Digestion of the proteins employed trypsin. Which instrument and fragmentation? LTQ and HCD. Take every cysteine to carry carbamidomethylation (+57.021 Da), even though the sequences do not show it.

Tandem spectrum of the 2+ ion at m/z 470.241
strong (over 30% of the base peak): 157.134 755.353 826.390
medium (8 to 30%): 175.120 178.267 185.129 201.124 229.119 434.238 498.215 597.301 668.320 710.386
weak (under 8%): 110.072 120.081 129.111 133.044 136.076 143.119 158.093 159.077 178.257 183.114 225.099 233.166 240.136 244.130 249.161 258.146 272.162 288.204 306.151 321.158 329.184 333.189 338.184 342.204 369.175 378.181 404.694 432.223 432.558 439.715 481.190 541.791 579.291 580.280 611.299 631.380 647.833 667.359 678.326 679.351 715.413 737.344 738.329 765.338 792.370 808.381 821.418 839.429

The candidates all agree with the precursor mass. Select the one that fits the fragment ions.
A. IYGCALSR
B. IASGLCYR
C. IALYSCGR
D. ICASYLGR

B. The b and y ion matches total 3 for A, 12 for B, 5 for C and 2 for D.

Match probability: 0.99
Interpreted peaks:
133.044	imm C(cam)
136.076	imm Y
157.134	a2
158.093	y1-NH3
159.077	int(AS)
175.120	y1
185.129	b2
240.136	int(SGL-H2O)
258.146	int(SGL)
272.162	b3
306.151	y4²⁺
321.158	y2-NH3
329.184	b4
338.184	y2
369.175	y6-H2O²⁺
378.181	y6²⁺
404.694	y7-H2O²⁺
481.190	y3-NH3
498.215	y3
611.299	y4
668.320	y5
737.344	y6-H2O
738.329	y6-NH3
755.353	y6
808.381	y7-H2O
826.390	y7